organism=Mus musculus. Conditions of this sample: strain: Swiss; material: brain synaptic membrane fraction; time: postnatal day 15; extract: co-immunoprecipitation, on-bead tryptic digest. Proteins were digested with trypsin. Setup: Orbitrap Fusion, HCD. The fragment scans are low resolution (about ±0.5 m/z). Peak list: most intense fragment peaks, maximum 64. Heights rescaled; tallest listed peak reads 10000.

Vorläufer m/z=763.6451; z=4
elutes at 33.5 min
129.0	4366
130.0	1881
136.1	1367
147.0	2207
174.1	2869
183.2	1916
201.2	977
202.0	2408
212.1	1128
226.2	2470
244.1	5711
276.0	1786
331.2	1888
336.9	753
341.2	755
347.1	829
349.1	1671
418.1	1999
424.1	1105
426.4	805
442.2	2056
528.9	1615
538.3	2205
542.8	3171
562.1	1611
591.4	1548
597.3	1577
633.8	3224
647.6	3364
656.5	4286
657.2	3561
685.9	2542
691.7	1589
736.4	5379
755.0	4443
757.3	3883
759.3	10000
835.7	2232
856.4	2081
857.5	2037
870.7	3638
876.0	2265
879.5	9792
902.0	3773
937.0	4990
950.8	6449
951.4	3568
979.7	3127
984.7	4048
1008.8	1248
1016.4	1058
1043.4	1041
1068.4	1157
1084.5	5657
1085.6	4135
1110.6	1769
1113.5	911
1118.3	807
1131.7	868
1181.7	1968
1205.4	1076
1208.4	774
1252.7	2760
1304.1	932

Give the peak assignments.
| m/z | ion |
|---|---|
| 147.0 | y1 |
| 244.1 | y2 |
| 442.2 | y4 |
| 685.9 | y13++ |
| 736.4 | y14++ |
| 879.5 | y17++ |
| 984.7 | y19++ |
| 902.0 | y25+++ |
| 950.8 | y26+++ |
| 202.0 | b2 |
| 349.1 | b3 |
| 1084.5 | b9 |
| 542.8 | b9++ |
| 1181.7 | b10 |
| 591.4 | b10++ |
| 691.7 | b12++ |
| 937.0 | b26+++ |
| 129.0 | y1-H2O |
| 226.2 | y2-H2O |
| 341.2 | y6-H2O++ |
| 331.2 | b3-H2O |
| 174.1 | a2 |
| 418.1 | b4-H2O or b7++ |
| 759.3 | p-H2O++++ |
| 1085.6 | b9 M+1 |

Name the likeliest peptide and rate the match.
  NSFSEIRIHPLSQATGGSSNIRQEPTPK: 99%

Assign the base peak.
What appears at m/z 759.3 is p-H2O++++, namely the whole peptide after loss of water.

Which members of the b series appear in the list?
b2, b3, b9, b10, b12 and b26.